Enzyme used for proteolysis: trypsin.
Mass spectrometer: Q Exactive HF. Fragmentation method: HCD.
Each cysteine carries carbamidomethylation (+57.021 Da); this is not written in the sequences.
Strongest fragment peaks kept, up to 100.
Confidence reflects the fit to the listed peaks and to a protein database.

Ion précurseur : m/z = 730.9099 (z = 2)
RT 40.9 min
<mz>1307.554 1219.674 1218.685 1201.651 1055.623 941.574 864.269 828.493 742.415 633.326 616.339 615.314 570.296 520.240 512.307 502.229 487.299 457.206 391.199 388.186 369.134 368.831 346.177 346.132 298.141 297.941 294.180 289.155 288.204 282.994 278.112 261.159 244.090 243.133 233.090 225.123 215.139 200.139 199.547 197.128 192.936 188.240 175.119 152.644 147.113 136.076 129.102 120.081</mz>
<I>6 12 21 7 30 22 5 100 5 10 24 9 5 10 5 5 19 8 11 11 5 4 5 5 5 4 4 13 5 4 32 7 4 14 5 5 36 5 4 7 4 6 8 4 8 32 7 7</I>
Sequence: EIYNIVLEAQLR
How sure: 0.99
Alternative assignments: none
Modifications: none
Monoisotopic mass: 1459.8035 Da
Share of listed intensity explained: 72%
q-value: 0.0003
Measured neutral mass: 1459.805 Da
Annotated peaks: 136.08 Y immonium, 175.12 y1, 215.14 a2, 225.12 b2-18, 243.13 b2, 278.11 internal YN, 288.20 y2, 388.19 b3-18, 391.20 internal IYN, 487.30 y4, 502.23 b4-18, 520.24 b4, 615.31 b5-18, 616.34 y5, 633.33 b5, 828.49 y7, 941.57 y8, 1055.62 y9, 1201.65 y10-17, 1218.69 y10